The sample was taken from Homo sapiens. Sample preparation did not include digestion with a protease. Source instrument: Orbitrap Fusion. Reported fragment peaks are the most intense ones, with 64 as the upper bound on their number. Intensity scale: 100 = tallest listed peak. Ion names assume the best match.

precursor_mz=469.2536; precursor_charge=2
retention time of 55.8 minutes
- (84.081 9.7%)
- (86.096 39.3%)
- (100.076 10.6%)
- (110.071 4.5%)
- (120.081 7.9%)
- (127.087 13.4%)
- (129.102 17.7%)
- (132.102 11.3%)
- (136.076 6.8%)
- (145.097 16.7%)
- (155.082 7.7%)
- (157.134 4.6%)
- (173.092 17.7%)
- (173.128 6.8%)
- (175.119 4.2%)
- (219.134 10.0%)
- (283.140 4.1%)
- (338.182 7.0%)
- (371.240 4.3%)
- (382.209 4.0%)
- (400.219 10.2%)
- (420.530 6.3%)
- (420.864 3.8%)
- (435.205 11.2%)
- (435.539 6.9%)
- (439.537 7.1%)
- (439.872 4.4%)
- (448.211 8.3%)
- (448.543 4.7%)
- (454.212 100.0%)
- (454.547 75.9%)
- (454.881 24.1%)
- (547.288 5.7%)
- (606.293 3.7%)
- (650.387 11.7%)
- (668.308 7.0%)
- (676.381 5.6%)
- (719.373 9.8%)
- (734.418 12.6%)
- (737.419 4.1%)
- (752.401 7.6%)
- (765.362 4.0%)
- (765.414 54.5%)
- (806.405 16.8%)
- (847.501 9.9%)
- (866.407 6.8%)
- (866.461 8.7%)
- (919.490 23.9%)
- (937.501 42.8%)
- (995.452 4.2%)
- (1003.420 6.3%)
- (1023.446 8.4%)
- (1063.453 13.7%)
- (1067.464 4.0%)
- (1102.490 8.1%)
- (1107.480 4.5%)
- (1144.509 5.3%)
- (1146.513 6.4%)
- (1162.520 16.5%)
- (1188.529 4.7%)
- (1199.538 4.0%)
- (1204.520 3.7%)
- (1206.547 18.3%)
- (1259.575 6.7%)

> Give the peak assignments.
84.08  Imm-K-NH3
86.10  Imm-L/I
120.08  Imm-F
132.10  y1
145.10  a2
155.08  b2-H2O
173.09  b2
219.13  y2
400.22  int. DGKV
650.39  y6
719.37  b7
765.41  y7
806.41  b8
866.46  y8
937.50  parent

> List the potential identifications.
ATDGKVFSI (confident, 99%)